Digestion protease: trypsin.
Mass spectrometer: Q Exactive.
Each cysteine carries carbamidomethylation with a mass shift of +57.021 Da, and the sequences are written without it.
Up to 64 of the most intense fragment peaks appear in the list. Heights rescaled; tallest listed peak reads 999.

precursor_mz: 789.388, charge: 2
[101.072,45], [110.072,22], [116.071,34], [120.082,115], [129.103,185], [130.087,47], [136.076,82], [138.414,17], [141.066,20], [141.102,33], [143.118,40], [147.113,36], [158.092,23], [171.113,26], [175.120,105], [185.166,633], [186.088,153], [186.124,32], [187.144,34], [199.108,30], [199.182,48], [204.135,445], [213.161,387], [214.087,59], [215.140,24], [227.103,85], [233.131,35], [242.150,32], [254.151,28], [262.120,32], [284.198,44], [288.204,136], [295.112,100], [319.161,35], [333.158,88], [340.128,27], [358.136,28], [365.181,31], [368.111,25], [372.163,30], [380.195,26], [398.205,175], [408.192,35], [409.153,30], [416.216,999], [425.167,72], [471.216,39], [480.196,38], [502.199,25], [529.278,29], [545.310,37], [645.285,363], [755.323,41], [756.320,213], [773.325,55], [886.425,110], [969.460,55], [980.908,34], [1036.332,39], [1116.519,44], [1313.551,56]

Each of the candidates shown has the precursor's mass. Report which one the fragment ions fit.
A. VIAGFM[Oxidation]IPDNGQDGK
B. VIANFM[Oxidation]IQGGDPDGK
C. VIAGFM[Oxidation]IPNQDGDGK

Candidate B.

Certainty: near certain
Interpreted peaks: 101.072 is immonium Q, 120.082 is immonium F, 129.103 is y1-H2O, 130.087 is y1-NH3, 147.113 is y1, 158.092 is int. AN-CO, 185.166 is a2, 186.088 is int. AN, 186.124 is y2-H2O, 204.135 is y2, 213.161 is b2, 242.150 is int. IQ, 262.120 is int. NF, 284.198 is b3, 295.112 is int. FM[Oxidation], 319.161 is y3, 333.158 is int. ANF, 358.136 is int. QGGD, 398.205 is y4-H2O, 409.153 is int. NFM[Oxidation], 416.216 is y4, 480.196 is int. ANFM[Oxidation], 545.310 is b5, 645.285 is y7, 756.320 is y8-NH3, 886.425 is y9